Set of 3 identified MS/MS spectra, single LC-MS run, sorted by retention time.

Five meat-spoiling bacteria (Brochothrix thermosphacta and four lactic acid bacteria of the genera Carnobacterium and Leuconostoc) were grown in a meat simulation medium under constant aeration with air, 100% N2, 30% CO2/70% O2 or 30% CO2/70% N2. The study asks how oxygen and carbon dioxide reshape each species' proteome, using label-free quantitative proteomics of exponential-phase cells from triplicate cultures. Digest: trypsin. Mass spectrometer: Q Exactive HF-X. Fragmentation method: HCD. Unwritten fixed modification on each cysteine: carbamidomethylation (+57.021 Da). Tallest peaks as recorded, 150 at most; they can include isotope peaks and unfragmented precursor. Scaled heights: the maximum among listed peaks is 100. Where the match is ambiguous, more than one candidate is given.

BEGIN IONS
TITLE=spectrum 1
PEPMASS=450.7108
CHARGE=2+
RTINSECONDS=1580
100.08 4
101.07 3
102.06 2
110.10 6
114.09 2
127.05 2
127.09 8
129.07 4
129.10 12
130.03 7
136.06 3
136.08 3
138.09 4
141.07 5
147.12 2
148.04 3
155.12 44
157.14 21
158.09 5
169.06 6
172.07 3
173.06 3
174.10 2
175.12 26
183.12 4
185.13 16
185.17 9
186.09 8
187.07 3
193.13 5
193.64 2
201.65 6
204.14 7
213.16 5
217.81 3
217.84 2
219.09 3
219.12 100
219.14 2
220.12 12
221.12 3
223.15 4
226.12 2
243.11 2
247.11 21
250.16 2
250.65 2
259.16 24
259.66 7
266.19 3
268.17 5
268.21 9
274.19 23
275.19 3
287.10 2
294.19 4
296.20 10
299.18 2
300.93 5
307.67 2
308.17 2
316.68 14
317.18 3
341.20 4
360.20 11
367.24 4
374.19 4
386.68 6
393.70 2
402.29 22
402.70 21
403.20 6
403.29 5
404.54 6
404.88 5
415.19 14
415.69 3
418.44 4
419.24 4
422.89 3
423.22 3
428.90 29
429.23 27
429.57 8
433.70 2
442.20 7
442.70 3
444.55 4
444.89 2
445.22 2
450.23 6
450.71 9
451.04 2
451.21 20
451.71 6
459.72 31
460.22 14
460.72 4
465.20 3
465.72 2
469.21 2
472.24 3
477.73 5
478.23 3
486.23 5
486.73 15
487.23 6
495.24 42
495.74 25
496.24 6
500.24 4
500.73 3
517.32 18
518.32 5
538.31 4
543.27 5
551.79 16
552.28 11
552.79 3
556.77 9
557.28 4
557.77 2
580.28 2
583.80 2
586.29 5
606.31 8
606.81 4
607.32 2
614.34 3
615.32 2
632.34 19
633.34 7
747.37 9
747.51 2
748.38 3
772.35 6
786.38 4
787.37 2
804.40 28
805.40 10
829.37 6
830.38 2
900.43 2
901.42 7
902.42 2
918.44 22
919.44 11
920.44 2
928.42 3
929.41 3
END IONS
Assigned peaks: y1 at 147.12, y2 at 204.14, y3 at 341.20, y4 at 472.24, y5 at 586.29, y7 at 772.35, y7^2 at 386.68, y8 at 829.37, y8^2 at 415.19, b2 at 129.07, b3 at 186.09, y1-H2O at 129.10, a2 at 101.07, a3 at 158.09, immonium E at 102.06, y8^2 iso1 at 415.69, y8 iso1 at 830.38
Putative IDs:
* AGGENMHGK - fairly confident
Modified residues: none | Molecular formula: C35H57N13O13S | Share of listed intensity explained: 8% | Backbone bonds with an ion: 8 of 8 | Taxon: Brochothrix thermosphacta

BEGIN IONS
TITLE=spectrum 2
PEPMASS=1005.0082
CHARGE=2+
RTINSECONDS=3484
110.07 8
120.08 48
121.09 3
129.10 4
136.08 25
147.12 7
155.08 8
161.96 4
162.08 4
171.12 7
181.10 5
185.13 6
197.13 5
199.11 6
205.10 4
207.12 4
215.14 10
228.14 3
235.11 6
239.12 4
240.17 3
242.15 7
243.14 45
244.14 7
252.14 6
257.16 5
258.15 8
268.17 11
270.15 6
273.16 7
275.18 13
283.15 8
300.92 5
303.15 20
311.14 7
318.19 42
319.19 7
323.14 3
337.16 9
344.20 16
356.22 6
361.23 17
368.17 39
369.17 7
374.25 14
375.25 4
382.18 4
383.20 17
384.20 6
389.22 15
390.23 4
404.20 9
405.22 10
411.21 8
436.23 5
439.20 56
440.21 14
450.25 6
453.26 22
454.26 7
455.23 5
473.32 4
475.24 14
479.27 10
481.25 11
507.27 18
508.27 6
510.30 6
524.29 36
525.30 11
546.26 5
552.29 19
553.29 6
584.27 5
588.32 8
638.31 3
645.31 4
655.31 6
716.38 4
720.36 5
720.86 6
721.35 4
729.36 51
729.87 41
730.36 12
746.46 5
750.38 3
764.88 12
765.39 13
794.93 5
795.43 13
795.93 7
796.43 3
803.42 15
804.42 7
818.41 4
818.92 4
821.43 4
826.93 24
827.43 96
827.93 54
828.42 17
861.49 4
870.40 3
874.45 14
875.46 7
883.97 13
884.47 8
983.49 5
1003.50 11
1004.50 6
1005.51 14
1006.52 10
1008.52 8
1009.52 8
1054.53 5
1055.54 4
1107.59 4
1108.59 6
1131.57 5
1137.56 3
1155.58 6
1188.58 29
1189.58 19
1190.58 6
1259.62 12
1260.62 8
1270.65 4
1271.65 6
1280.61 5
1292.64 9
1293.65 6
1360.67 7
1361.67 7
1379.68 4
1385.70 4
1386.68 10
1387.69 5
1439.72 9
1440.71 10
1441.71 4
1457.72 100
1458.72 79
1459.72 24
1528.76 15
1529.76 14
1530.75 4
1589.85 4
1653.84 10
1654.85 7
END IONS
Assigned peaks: y2 at 303.15, y3 at 404.20, y4 at 475.24, y5 at 588.32, y6 at 716.38, y7 at 803.42, y8 at 874.45, y10 at 1131.57, y11 at 1188.58, y12 at 1259.62, y13 at 1360.67, y14 at 1457.72, y14^2 at 729.36, y15 at 1528.76, y15^2 at 764.88, b2 at 171.12, b3 at 318.19, b4 at 481.25, b5 at 552.29, b8 at 821.43, y14-H2O at 1439.72, y14-H2O^2 at 720.36, y14-NH3^2 at 720.86, a4 at 453.26, a5 at 524.29, int APT-H2O at 252.14, int APT at 270.15, int GFY at 368.17, int FYA at 382.18, int GFYA at 439.20, int PTAGQ at 455.23, int PTAGQE at 584.27, immonium H at 110.07, immonium F at 120.08, immonium Y at 136.08, immonium F iso1 at 121.09, b3 iso1 at 319.19, int GFY iso1 at 369.17, int GFYA iso1 at 440.21, a4 iso1 at 454.26, a5 iso1 at 525.30, b5 iso1 at 553.29, y14-NH3^2 iso1 at 721.35, y14^2 iso1 at 729.87, y14^2 iso2 at 730.36, y15^2 iso1 at 765.39, y7 iso1 at 804.42, y8 iso1 at 875.46, y11 iso1 at 1189.58, y11 iso2 at 1190.58, y12 iso1 at 1260.62, y13 iso1 at 1361.67, y14-H2O iso1 at 1440.71, y14-H2O iso2 at 1441.71, y14 iso1 at 1458.72, y14 iso2 at 1459.72, y15 iso1 at 1529.76
Putative IDs:
* LGFYAPTAGQEASQLATHF - confident
Modified residues: none | Molecular formula: C92H133N23O28 | Share of listed intensity explained: 54% | Backbone bonds with an ion: 15 of 18 | Taxon: Brochothrix thermosphacta

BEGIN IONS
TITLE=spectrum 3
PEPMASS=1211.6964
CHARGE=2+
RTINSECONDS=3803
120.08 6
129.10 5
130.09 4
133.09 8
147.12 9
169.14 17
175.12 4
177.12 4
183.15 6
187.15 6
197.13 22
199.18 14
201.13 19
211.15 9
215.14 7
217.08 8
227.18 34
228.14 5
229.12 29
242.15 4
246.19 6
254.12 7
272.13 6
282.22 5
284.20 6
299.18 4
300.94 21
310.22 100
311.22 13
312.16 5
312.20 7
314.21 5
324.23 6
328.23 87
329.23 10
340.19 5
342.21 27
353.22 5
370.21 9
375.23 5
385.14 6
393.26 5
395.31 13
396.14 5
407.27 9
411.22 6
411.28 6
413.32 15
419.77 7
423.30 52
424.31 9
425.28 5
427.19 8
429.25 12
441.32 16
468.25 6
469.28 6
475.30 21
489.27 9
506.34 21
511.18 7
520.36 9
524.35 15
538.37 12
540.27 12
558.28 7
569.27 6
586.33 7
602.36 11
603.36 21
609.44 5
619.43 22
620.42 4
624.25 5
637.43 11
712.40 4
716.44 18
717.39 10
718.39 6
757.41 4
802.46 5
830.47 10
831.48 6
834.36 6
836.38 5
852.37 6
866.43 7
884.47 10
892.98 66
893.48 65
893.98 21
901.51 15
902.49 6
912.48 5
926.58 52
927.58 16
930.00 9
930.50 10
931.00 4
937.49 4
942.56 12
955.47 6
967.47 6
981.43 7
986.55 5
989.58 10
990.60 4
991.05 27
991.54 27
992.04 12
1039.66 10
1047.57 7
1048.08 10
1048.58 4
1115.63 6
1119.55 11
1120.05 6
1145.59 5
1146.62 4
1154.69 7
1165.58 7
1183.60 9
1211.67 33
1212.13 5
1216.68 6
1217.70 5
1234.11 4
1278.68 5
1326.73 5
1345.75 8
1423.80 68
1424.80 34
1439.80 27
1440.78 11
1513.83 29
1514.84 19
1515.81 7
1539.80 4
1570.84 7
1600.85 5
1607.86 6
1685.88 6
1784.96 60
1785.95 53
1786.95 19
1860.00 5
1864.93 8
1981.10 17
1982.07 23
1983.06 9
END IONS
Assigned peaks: y1 at 147.12, y2 at 246.19, y3 at 375.23, y4 at 489.27, y5 at 602.36, y6 at 717.39, y7 at 830.47, y8 at 901.51, y10 at 1115.63, y11 at 1216.68, y12 at 1345.75, y14 at 1513.83, y14^2 at 757.41, y15 at 1600.85, y17 at 1784.96, y17^2 at 892.98, y19 at 1981.10, y19^2 at 991.05, y20^2 at 1047.57, b2 at 227.18, b3 at 328.23, b4 at 441.32, b5 at 538.37, b6 at 637.43, y1-H2O at 129.10, y1-NH3 at 130.09, y17-NH3^2 at 884.47, b3-H2O at 310.22, b4-H2O at 423.30, b5-H2O at 520.36, b6-H2O at 619.43, a2 at 199.18, a4 at 413.32, a6 at 609.44, int PV-CO at 169.14, int LP-CO at 183.15, int LT-CO at 187.15, int PV at 197.13, int LD-CO at 201.13, int LP at 211.15, int LT at 215.14, int IN at 228.14, int LD at 229.12, int PSS-H2O at 254.12, int PSS at 272.13, int TLP at 312.20, int LDI at 342.21, int LPVP at 407.27, int LTLP at 425.28, int PVPSS at 468.25, int PSSPAE at 569.27, b3-H2O iso1 at 311.22, b3 iso1 at 329.23, b4-H2O iso1 at 424.31, y5 iso1 at 603.36, y6 iso1 at 718.39, y7 iso1 at 831.48, y17^2 iso1 at 893.48, y17^2 iso2 at 893.98, y19^2 iso1 at 991.54, y19^2 iso2 at 992.04, y20^2 iso1 at 1048.08, y20^2 iso2 at 1048.58, y14 iso1 at 1514.84
Putative IDs:
* ILTLPVPSSPAETTLALDINEVK via the M+1 peak - confident
Modified residues: none | Molecular formula: C109H185N25O36 | Share of listed intensity explained: 56% | Backbone bonds with an ion: 18 of 22 | Taxon: Brochothrix thermosphacta